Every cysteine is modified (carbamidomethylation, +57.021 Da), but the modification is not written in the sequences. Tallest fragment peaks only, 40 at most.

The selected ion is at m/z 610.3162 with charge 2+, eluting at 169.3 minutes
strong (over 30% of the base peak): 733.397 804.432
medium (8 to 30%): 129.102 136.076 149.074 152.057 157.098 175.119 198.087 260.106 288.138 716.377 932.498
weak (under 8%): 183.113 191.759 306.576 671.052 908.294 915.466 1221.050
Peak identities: 175.119 y1; 733.397 y7; 804.432 y8; 932.498 y9; 157.098 b2; 288.138 b3; 716.377 y7-NH3; 915.466 y9-NH3; 129.102 a2; 260.106 int. MQ
Interpretation: GVMQAPVSGFAR 0.90
Chemical formula: C53H86N16O15S
Calculated monoisotopic mass: 1218.6179 Da
Matched intensity: 75%
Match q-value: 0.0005
Protein match: Large ribosomal subunit protein uL10 (rplJ, Q1LI18)
Residues: 140-151
Taxon: Cupriavidus metallidurans
Observed mass: 1218.618 Da
Specificity: one end was not made by the enzyme
Order not shown by the fragments: G1-V2, P6-A11

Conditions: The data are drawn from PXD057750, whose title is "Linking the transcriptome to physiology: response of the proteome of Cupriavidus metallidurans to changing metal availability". The specimen is from Cupriavidus metallidurans CH34. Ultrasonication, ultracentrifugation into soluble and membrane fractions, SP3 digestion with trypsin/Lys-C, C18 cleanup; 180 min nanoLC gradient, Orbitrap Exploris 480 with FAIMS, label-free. Conditions of this sample: medium: Tris-buffered mineral salt medium with sodium gluconate. The enzyme used for digestion was trypsin. Setup: Orbitrap Exploris 480, HCD.